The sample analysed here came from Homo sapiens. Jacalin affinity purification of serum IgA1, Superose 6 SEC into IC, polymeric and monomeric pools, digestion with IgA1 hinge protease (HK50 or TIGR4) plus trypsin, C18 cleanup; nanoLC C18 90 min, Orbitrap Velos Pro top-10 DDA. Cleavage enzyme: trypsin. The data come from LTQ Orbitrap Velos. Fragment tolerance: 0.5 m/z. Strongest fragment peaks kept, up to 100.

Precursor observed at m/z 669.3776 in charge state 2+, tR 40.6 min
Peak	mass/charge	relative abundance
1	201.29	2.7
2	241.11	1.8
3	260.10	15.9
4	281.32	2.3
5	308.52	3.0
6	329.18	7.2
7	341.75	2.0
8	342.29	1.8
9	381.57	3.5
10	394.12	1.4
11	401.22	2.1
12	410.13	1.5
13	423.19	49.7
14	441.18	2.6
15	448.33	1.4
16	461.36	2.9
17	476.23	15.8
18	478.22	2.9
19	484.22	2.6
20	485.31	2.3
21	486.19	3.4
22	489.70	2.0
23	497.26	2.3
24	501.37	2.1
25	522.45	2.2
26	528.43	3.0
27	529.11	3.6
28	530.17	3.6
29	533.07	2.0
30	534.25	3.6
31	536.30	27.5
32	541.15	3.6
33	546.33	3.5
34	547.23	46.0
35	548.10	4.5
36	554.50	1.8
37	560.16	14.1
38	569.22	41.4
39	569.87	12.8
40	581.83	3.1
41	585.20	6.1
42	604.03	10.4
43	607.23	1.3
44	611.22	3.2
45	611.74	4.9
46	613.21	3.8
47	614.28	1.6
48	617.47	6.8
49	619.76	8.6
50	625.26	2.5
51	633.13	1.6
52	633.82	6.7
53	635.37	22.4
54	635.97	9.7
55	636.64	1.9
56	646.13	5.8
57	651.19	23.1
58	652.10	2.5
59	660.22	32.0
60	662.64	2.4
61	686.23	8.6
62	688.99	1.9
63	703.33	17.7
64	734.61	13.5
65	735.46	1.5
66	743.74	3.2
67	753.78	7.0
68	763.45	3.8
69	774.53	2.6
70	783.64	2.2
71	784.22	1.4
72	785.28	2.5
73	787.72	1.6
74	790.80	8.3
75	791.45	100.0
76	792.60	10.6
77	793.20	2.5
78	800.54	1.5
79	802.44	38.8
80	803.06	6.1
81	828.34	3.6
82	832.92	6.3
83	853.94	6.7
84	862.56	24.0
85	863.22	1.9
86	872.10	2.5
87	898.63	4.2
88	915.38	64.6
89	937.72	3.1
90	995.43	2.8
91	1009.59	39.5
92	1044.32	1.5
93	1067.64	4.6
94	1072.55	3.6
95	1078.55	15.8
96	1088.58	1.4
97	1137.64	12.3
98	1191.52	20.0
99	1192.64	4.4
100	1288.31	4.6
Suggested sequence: AEQFAGVVLYLK
Confidence in the match: 0.99
Alternative assignments: none in contention
Modifications: none; Molecular formula: C64H100N14O17; Calculated monoisotopic mass: 1336.7391 Da; Share of listed intensity explained: 70%; Bonds covered: 11 of 11; From protein: Vitamin K-dependent protein S (PROS1, P07225); Location: 303-314
Fragment annotation: 260.10 y2, 423.19 y3, 536.30 y4, 635.37 y5, 734.61 y6, 791.45 y7, 862.56 y8, 1009.59 y9, 1137.64 y10, 569.22 y10(2+), 633.82 y11(2+), 329.18 b3, 476.23 b4, 547.23 b5, 703.33 b7, 802.44 b8, 915.38 b9, 1078.55 b10, 1191.52 b11, 617.47 y5-H2O, 530.17 b5-NH3, 686.23 b7-NH3, 785.28 b8-NH3, 660.22 precursor-H2O(2+), 548.10 b5 13C, 735.46 y6 13C, 792.60 y7 13C, 1192.64 b11 13C